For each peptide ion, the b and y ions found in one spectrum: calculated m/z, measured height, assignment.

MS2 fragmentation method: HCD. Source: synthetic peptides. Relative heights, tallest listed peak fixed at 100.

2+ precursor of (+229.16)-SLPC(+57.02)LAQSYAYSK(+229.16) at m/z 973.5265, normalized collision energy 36
317.202   100 b1
376.276   30 y1
430.286   94 b2
463.308   40 y2
527.339   2 b3
626.371   37 y3
687.370   24 b4
697.408   33 y4
758.887   5 y11²⁺
800.454   22 b5
815.429   2 y12²⁺
860.472   24 y5
871.491   26 b6
947.504   41 y6
999.549   17 b7
1075.562   25 y7
1086.582   12 b8
1146.599   29 y8
1249.645   8 b9
1259.683   12 y9
1320.682   11 b10
1419.714   6 y10
1483.745   4 b11
1516.767   44 y11
1570.777   2 b12
1629.851   3 y12

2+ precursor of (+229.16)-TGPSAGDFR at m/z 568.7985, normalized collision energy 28
175.119   11 y1
322.187   100 y2
331.218   11 b1
388.239   5 b2
494.236   1 y4
565.273   1 y5
572.324   3 b4
643.361   3 b5
700.383   1 b6
749.358   3 y7
806.379   6 y8
815.410   47 b7
962.478   4 b8

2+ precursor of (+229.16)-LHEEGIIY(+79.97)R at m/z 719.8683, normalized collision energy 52
175.119   97 y1
343.254   100 b1
369.703   13 b4²⁺
398.214   9 b5²⁺
418.149   22 y2
480.313   55 b2
531.233   9 y3
609.356   16 b3
644.317   4 y4
701.338   10 y5
738.398   14 b4
795.420   17 b5
830.381   2 y6

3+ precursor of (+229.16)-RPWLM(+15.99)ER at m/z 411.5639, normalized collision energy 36
175.119   100 y1
193.639   19 b1²⁺
242.166   3 b2²⁺
304.162   14 y2
335.205   10 b3²⁺
386.271   6 b1
391.747   16 b4²⁺
451.197   8 y3
465.265   3 b5²⁺
483.324   2 b2
529.786   10 b6²⁺
564.281   7 y4
669.403   4 b3
782.487   3 b4
847.413   2 y6

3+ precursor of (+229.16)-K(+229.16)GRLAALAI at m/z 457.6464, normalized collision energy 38
132.102   47 y1
203.139   28 y2
294.218   3 b1²⁺
400.779   7 b3²⁺
457.321   11 b4²⁺
492.840   30 b5²⁺
528.358   100 b6²⁺
584.900   92 b7²⁺
620.419   36 b8²⁺
984.672   3 b5
1055.709   5 b6

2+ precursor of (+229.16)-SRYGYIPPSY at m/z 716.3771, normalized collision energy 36
182.081   5 y1
269.113   12 y2
317.202   2 b1
366.166   46 y3
428.729   24 b5²⁺
463.219   100 y4
473.303   5 b2
485.271   22 b6²⁺
533.798   44 b7²⁺
582.324   7 b8²⁺
625.840   8 b9²⁺
636.367   1 b3
693.388   8 b4
856.451   62 b5
969.536   48 b6
1066.588   1 b7
1115.552   2 y9
1250.673   1 b9

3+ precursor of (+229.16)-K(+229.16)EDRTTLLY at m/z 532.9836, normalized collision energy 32
182.081   86 y1
295.165   28 y2
358.739   16 b2²⁺
416.252   51 b3²⁺
494.303   9 b4²⁺
595.351   26 b6²⁺
651.893   100 b7²⁺
708.435   98 b8²⁺
766.446   28 y6
881.473   16 y7
1010.515   7 y8

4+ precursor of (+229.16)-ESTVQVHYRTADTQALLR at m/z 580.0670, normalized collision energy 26
175.119   13 y1
288.203   7 y2
401.287   13 y3
472.324   33 y4
482.260   47 y12³⁺
505.777   23 b7²⁺
515.283   13 y13³⁺
539.612   60 b12³⁺
547.292   60 b3
557.969   13 y14³⁺
572.825   10 y10²⁺
573.295   23 b13³⁺
615.981   33 b14³⁺
639.660   30 b15³⁺
646.361   47 b4
654.357   73 y11²⁺
677.355   10 b16³⁺
701.430   23 y6
722.886   100 y12²⁺
772.421   57 y13²⁺
774.419   40 b5
836.450   30 y14²⁺
873.488   20 b6

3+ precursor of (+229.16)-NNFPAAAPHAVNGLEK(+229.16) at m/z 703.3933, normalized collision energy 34
344.213   5 b1
376.276   28 y1
458.256   26 b2
505.318   27 y2
548.819   12 y8²⁺
575.304   92 b9²⁺
597.346   44 y9²⁺
605.324   39 b3
610.822   59 b10²⁺
618.402   11 y3
632.864   4 y10²⁺
660.357   22 b11²⁺
668.383   1 y11²⁺
675.424   39 y4
702.377   1 b4
717.378   12 b12²⁺
745.889   8 b13²⁺
752.428   5 y13²⁺
773.414   25 b5
789.467   65 y5
802.431   3 b14²⁺
825.962   1 y14²⁺
844.451   43 b6
866.952   3 b15²⁺
888.535   49 y6
915.489   100 b7
959.572   38 y7
1012.541   1 b8
1096.631   9 y8
1193.684   8 y9

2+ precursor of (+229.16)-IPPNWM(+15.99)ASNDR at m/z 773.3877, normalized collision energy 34
175.119   24 y1
290.146   2 y2
343.254   100 b1
404.189   3 y3
440.307   4 b2
491.221   4 y4
553.738   5 y9²⁺
562.258   10 y5
602.264   24 y10²⁺
651.403   5 b4
709.293   2 y6
837.482   1 b5
895.373   2 y7
1009.416   1 y8
1106.468   2 y9
1203.521   14 y10